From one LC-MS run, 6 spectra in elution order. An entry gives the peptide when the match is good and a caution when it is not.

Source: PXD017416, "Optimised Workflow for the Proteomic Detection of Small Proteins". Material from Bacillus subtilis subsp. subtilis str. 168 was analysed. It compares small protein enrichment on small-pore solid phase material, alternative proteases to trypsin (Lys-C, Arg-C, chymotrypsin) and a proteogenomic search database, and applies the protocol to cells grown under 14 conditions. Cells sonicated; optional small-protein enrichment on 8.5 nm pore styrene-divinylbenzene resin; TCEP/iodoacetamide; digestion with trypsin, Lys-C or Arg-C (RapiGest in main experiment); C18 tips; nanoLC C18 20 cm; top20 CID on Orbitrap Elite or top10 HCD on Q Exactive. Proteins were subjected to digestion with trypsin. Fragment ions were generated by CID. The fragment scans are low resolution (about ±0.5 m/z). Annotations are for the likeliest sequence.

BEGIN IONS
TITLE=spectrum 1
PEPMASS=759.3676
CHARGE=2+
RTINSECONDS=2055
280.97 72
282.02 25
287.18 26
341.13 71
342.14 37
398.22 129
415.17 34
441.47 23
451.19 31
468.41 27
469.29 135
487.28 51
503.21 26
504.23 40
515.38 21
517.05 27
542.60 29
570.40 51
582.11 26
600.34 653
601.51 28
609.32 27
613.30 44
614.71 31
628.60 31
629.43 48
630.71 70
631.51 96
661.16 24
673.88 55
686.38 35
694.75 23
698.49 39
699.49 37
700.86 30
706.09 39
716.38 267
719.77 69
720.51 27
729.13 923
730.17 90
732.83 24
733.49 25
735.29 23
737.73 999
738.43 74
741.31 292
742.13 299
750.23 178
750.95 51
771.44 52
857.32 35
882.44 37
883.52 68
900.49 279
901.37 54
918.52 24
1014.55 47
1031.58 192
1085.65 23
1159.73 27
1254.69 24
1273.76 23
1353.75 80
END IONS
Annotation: -
Likeliest peptide: none found

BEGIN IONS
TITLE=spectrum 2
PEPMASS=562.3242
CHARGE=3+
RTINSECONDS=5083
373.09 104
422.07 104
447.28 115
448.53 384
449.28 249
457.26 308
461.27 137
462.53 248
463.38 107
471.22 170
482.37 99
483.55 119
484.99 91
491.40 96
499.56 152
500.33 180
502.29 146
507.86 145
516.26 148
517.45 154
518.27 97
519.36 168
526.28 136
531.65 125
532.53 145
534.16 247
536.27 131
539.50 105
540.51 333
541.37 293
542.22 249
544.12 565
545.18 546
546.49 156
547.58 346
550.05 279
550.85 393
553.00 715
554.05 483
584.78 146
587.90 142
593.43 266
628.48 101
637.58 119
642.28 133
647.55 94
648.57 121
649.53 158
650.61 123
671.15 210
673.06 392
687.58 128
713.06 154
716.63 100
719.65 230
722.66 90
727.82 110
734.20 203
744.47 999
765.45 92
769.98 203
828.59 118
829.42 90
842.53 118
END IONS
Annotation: -
Likeliest peptide: no peptide assigned

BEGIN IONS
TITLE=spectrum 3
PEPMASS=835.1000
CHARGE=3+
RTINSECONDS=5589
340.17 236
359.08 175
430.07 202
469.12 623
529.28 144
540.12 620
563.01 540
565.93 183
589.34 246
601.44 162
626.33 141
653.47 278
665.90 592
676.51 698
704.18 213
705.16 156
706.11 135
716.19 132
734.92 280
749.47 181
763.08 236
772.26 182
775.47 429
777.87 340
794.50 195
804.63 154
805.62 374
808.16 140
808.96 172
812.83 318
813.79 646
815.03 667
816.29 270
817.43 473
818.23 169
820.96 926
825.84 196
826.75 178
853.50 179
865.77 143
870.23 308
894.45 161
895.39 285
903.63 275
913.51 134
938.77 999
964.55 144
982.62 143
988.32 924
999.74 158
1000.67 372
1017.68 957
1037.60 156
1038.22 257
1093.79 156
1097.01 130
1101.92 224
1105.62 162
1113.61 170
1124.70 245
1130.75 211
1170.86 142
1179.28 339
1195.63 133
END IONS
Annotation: 359.08 b3; 430.07 b4; 529.28 b5 or y5-H2O; 563.01 y10^2; 734.92 y21^3; 777.87 y22^3; 805.62 y15^2; 870.23 y16^2; 894.45 b8; 913.51 y8; 938.77 y17^2; 988.32 y18^2; 1037.60 y19^2; 1101.92 y21^2; 1105.62 b21-H2O^2; 1124.70 y10; 1179.28 b22^2
Likeliest peptide: [+43.0058]-EEGAVVHELSGVEPNPRLATVEK
How sure: highly likely
PTMs: carbamylation on the N-terminus; Error: +2.7 ppm; Cleavages seen: 11 of 22

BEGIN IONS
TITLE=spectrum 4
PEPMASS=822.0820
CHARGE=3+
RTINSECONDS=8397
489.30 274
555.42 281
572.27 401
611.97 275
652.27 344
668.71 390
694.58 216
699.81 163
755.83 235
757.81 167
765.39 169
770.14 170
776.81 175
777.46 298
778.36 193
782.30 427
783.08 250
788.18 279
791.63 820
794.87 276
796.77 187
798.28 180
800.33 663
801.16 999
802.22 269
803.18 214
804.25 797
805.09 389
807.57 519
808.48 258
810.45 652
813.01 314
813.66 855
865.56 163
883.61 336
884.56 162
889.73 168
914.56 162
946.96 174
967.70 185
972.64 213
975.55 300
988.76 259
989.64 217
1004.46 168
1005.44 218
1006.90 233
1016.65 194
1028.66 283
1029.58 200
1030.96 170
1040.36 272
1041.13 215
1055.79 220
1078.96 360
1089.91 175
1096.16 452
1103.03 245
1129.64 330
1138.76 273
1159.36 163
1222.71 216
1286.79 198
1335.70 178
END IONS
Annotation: 489.30 y4; 555.42 b10^2; 572.27 b5; 611.97 b11^2; 652.27 y5; 668.71 b12^2; 765.39 b7-NH3; 782.30 b7; 791.63 y13^2; 883.61 b8; 884.56 b8 isotope; 914.56 y7; 946.96 y16^2; 988.76 b17^2; 1028.66 y8; 1029.58 y8 isotope; 1040.36 y18^2; 1129.64 y9; 1222.71 b11; 1335.70 b12
Likeliest peptide: [+57.0215]-AQEGEPLTPELLTNVYYDLNK
How sure: more likely than not

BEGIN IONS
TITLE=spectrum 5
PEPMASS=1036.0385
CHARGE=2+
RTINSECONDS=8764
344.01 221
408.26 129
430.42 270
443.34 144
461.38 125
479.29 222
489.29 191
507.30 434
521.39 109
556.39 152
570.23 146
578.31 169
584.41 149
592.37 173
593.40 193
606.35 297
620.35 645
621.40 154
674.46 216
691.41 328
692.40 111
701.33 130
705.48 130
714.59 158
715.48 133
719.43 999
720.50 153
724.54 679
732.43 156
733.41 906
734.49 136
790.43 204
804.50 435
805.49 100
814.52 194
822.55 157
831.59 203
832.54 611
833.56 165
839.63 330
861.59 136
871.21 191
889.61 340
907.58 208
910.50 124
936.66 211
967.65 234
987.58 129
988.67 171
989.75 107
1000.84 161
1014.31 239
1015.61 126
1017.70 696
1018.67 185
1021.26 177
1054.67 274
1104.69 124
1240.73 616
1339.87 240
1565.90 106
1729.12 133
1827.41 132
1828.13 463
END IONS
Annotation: 443.34 b4-NH3; 556.39 b5-H2O; 714.59 b7-H2O; 732.43 b7; 814.52 b8-NH3; 831.59 b8; 889.61 y17-H2O^2; 910.50 y8; 967.65 y9; 1017.70 b9; 1018.67 b9 isotope; 1054.67 y10; 1104.69 b10; 1240.73 y11; 1339.87 y12; 1565.90 b15; 1828.13 b17
Likeliest peptide: [+57.0215]-FAALNSAVWSGGSFIYVPK
How sure: more likely than not

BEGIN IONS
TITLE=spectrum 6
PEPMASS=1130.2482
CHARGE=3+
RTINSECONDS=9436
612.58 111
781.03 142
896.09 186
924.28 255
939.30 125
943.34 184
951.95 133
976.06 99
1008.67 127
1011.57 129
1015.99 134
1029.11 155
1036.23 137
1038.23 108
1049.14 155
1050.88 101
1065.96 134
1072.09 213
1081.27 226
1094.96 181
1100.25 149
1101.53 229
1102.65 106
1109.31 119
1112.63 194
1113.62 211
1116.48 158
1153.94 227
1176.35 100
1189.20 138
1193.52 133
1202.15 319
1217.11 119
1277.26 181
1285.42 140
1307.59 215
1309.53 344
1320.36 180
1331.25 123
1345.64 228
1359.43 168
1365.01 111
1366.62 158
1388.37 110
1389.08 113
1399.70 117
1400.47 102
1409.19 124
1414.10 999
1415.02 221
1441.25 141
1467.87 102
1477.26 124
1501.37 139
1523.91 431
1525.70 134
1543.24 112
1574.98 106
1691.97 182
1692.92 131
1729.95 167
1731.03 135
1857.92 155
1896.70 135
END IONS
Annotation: -
Likeliest peptide: no peptide assigned